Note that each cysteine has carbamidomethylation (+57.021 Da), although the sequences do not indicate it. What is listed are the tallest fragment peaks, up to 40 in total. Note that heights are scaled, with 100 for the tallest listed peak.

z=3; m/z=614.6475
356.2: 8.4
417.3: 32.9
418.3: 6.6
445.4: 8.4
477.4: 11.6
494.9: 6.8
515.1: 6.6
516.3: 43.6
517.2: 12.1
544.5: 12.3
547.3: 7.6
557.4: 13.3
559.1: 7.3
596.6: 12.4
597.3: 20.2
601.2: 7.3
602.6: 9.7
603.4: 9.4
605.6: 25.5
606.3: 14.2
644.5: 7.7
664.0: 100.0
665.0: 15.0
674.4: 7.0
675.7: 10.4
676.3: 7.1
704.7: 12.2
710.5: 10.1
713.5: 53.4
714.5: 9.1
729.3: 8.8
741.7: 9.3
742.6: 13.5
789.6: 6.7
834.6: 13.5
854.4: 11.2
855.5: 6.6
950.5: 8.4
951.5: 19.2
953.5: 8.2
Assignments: y4 = 417.3, y4 M+1 = 418.3, y8++ = 445.4, b8++ = 477.4, y9++ = 494.9, b4 = 515.1, y5 = 516.3, y5 M+1 = 517.2, b9++ = 557.4, y10++ = 559.1, y6-H2O = 597.3, b11++ = 664.0, b12++ = 713.5, y7 = 729.3, b13++ = 741.7, b15++ = 834.6, b7 = 854.4, b7 M+1 = 855.5, b8 = 953.5
ID: HTYLPLEVCNVVGGQR
Conf.: 0.99
Runners-up: none found
Mods: only the fixed ones
Calculated mass: 1840.9254 Da
Error: -2.6 ppm
Intensity explained: 62%
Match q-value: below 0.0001
Neutral mass: 1840.921 Da

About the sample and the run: Derived from Magallana gigas. Sample details: material: gill mitochondria; extract: phosphoprotein-enriched mitochondrial proteins. Proteins were subjected to digestion with trypsin. Fragment m/z values are accurate only to about 0.5.